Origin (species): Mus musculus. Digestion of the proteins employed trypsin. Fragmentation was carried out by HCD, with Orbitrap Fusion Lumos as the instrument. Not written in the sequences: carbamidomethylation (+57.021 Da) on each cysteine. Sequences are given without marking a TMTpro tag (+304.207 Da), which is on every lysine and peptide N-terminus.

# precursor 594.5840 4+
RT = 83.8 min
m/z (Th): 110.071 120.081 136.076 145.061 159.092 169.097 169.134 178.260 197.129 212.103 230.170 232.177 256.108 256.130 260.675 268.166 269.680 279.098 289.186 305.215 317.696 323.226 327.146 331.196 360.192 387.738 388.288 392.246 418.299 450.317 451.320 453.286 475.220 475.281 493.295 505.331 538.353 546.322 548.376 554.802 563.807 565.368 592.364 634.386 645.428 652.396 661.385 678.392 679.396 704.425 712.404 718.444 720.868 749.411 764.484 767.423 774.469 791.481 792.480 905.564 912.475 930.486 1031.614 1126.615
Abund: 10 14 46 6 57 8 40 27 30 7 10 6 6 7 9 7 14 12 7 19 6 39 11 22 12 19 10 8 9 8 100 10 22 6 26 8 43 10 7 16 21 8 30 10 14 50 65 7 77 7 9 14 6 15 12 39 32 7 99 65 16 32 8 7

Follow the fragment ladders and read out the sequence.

The precursor ion at m/z 594.5840 carries charge 4+, so its neutral mass is 2374.307 Da.

Reading the y ions from the C-terminus, with water plus a proton (19.018) as the start:
y1 451.320: +432.302 = K(+304.21)
y2 538.353: +87.033 = S
y? 652.396: +114.043 = a mass that would fit N, or G + G
y? 767.423: +115.027 = D
y? 930.486: +163.063 = Y
y? 1126.615: +196.129 = a gap, perhaps P + V
From the final y ion to the whole peptide (MH+): 1248.70 = a gap (residues unknown)

The b series goes from the N-terminus, and its starting value is a proton (1.007):
b1 392.246: +391.239 = S with the terminal +304.21
b2 493.295: +101.049 = T
b3 592.364: +99.069 = V
b4 679.396: +87.032 = S
b5 792.480: +113.084 = L/I
b6 905.564: +113.084 = L/I

b 905.564 plus y 1126.615 differs from the neutral mass plus two protons by 344.14 = a gap (residues unknown)

The steps fix STVSLL<gap 344.14><gap 196.129>YD<gap 114.043>SK, where a mass stands for residues that they leave open. L stands for leucine or isoleucine, which have the same mass.

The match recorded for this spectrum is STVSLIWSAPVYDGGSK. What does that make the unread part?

Gap 344.14 -> WSA (344.148)
Gap 196.129 -> PV (196.121)
Gap 114.043 -> GG (114.043)
Its calculated mass is 2374.303 Da, and the precursor gives 2374.307.

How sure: confident, 99%
Fragment annotation:
* 451.32 = y1
* 792.48 = b5
* 679.40 = b4
* 661.39 = b4-H2O
* 905.56 = b6
* 159.09 = immonium W
* 652.40 = y4
* 136.08 = immonium Y
* 538.35 = y2
* 169.13 = int PV-CO
* 767.42 = y5
* 774.47 = b5-H2O
* 930.49 = y6
* 592.36 = b3
* 197.13 = int PV
* 493.30 = b2
* 475.22 = int PVYD
* 563.81 = y8^2
* 305.22 = whole tag
* 554.80 = y8-H2O^2
* 912.48 = y6-H2O
* 749.41 = y5-H2O
* 269.68 = y2^2
* 279.10 = int YD
* 360.19 = int PVY
* 764.48 = a5
* 634.39 = y4-H2O
* 260.68 = y2-H2O^2
* 169.10 = int AP
* 392.25 = b1
* 289.19 = y3-H2O^2
* 268.17 = int APV
* 256.13 = int SAP
* 1126.62 = y8
* 317.70 = y4-H2O^2
* 475.28 = b2-H2O
* 145.06 = int GS